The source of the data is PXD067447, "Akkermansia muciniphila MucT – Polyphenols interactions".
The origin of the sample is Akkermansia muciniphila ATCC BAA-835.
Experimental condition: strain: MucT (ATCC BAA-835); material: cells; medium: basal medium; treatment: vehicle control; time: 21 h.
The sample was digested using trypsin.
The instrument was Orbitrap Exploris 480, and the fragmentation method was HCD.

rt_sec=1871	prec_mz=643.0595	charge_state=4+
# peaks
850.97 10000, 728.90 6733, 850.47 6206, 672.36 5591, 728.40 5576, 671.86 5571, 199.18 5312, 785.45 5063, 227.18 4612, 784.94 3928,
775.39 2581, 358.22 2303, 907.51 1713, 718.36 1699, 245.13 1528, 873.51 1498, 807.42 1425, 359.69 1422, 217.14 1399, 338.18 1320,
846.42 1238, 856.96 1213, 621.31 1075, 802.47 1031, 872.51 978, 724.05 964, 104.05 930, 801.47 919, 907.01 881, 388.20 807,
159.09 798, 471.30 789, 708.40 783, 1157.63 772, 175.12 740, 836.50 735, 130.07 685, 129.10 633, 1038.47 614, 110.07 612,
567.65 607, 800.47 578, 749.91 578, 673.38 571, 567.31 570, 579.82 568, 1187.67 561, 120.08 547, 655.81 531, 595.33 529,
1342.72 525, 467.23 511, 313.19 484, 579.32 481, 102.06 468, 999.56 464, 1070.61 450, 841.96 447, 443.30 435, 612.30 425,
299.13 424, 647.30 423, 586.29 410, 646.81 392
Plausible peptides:
* NKNHPCVIMWSLGNEAGPGQNFR (prob. 90%)
Modified residues: none | Elemental formula: C111H169N35O32S2 | Calculated monoisotopic mass: 2568.2114 Da | Precursor mass error: -1.0 ppm | Share of listed intensity explained: 14% | Cleavages seen: 6 of 22 | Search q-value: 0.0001 | Measured neutral mass: 2568.209 Da
Assignments: 102.06 imm. E | 104.05 imm. M | 110.07 imm. H | 120.08 imm. F | 159.09 imm. W | 175.12 y1 | 359.69 y6++ | 388.20 y7++ | 621.31 y5 | 646.81 b11-H2O++ | 647.30 b11-NH3++ | 655.81 b11++ | 718.36 y6 | 775.39 y7 | 846.42 y8
Likely interfering peptide: LLMLLGQSAYKLKEYR (3+, m/z 642.70): 227.18 b2 | 338.18 y2 | 358.22 b3 | 467.23 y3 | 471.30 b4 | 708.40 y5 | 836.50 y6 | 999.56 y7 | 1157.63 y9 | 1342.72 y11